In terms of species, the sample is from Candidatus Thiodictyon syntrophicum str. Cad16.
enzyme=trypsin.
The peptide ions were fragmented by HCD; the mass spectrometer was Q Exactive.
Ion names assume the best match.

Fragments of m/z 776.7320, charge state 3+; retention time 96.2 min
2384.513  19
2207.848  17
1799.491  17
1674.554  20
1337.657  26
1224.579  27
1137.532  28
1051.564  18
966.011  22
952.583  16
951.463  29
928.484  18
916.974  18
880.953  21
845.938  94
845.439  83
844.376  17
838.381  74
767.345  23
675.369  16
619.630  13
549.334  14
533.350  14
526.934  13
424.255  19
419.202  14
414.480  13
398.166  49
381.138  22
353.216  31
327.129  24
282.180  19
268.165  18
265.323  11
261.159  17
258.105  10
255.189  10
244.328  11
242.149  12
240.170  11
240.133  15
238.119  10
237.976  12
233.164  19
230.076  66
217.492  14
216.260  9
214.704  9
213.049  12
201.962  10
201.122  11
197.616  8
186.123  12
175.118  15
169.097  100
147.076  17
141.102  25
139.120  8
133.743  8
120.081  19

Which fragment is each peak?
175.12,y1 +R
767.35,y5
838.38,y6 +A
951.46,y7 +I
1224.58,y9 +SW
1337.66,y10 +L
845.44,y14 2+
880.95,y15 2+ +A
966.01,y17 2+ +VA
230.08,b2 +DN
327.13,b3 +P
398.17,b4 +A
213.05,b2-NH3
381.14,b4-NH3
240.13,int(AAP)
242.15,int(AVA)
268.17,int(PAV)
282.18,int(PAL)
353.22,int(APAL)
845.94,y14 2+ isotope

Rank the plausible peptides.
DNPAVAAPALALSWIAHYYER
Probability: 99%

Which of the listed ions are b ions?
b2, b3 and b4.

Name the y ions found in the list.
y1, y5, y6, y7, y9, y10, y14, y15 and y17.